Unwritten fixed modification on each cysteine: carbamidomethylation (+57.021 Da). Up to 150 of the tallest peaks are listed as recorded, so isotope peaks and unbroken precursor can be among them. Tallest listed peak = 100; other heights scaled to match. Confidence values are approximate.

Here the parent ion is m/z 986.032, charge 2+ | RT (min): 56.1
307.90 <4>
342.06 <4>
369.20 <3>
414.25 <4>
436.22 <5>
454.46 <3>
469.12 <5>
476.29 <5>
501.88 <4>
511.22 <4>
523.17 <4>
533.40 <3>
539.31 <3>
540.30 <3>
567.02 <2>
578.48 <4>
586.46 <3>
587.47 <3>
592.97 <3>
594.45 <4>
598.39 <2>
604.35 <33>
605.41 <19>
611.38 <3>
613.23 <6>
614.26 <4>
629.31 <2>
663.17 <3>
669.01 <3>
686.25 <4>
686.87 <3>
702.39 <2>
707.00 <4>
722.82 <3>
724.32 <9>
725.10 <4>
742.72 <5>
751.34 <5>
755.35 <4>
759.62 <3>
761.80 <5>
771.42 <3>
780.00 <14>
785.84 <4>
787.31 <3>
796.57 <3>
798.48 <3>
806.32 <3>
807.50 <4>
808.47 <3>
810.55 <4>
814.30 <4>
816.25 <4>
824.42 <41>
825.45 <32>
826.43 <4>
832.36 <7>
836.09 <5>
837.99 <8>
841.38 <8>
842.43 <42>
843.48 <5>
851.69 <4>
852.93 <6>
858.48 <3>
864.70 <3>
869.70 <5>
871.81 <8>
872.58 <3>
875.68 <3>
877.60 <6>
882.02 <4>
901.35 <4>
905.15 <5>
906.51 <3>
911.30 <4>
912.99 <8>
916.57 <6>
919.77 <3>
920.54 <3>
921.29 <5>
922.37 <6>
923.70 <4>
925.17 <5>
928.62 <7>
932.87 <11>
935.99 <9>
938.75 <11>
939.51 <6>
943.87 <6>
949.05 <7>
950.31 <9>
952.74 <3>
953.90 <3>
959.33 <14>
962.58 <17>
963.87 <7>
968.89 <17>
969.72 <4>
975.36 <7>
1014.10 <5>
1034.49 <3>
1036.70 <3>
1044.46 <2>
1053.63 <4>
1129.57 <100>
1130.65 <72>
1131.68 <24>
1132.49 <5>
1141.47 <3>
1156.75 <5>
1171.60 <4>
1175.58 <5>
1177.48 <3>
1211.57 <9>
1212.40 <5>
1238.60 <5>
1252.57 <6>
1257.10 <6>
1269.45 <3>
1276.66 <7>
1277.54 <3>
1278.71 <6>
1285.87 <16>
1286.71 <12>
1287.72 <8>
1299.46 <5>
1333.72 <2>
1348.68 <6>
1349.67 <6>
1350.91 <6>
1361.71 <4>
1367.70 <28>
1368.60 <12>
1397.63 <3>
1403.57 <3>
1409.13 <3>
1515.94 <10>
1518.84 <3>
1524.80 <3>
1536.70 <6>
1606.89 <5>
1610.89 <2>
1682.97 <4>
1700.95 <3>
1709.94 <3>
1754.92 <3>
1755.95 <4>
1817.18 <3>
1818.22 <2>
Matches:
1. AGSGALTQGVPNSAGVPAAFAK - 99%
PTMs: none | Chemical formula: C86H139N25O28 | Calculated monoisotopic mass: 1970.0221 Da | Order not shown by the fragments: G2-S3, G4-Q8, G9-V10, S13-A14, G15-V16, P17-A18, F20-K22
Peak labels: y12 = 1129.57, y12 iso1 = 1130.65, b10 = 842.43, b10-H2O = 824.42, y6 = 604.35, b16 = 1367.70, y14 = 1285.87, y14 iso1 = 1286.71, b16 iso1 = 1368.60, b14 = 1211.57, y21(2+) = 950.31, b11 = 939.51, b16-H2O = 1349.67, y4 = 436.22, b19 = 1606.89, b14 iso1 = 1212.40, b10 iso1 = 843.48, b8 = 686.25, y19 = 1755.95, b12 = 1053.63, b7-H2O = 540.30, b18-NH3 = 1518.84, y17-NH3 = 1610.89

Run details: Cells washed in phosphate buffer, sonicated, proteins precipitated with 2D Clean-Up kit, resuspended in urea buffer; label-free LC-MS/MS on Orbitrap Fusion. Conditions of this sample: organism: Azotobacter chroococcum; strain: NCIMB 8003; material: cells. Digestion: trypsin. Peptides were fragmented with CID and the spectra were recorded on Orbitrap Fusion. Fragment m/z values are accurate only to about 0.5.